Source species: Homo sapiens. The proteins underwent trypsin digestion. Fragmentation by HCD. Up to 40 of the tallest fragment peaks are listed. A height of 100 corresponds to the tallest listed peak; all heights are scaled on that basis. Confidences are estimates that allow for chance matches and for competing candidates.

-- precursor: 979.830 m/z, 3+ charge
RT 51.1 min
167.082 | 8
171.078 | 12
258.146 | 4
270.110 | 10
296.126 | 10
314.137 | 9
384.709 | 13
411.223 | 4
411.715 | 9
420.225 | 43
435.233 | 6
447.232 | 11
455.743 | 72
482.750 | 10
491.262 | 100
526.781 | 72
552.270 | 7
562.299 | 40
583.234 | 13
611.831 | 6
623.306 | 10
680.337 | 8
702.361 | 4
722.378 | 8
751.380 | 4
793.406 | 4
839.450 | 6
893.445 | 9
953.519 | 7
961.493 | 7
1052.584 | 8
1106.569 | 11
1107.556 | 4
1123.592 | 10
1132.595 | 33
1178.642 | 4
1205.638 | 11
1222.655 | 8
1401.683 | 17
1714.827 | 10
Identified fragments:
258.146: y2-H2O+
270.110: internal PGD
296.126: internal PSE-H2O
314.137: internal PSE
411.223: internal PLEA
411.715: b8-H2O++
447.232: b9-H2O++
482.750: b10-H2O++
552.270: y4+
623.306: y5+
680.337: b6-H2O+
722.378: y6+
751.380: b7-H2O+
793.406: y7+
893.445: b9-H2O+
1106.569: b12-H2O+
1107.556: b12-NH3+
1132.595: y10+
1205.638: b13-H2O+
1714.827: y16+
Suggested sequence: (ac)-EREAAVAAAAAAVPSEPGDPLEAVAFEEK, good
Modified residues: acetylation on the N-terminus
Molecular formula: C128H201N33O46
Theoretical neutral mass: 2936.4403 Da
Intensity explained: 29%
Taxon: Homo sapiens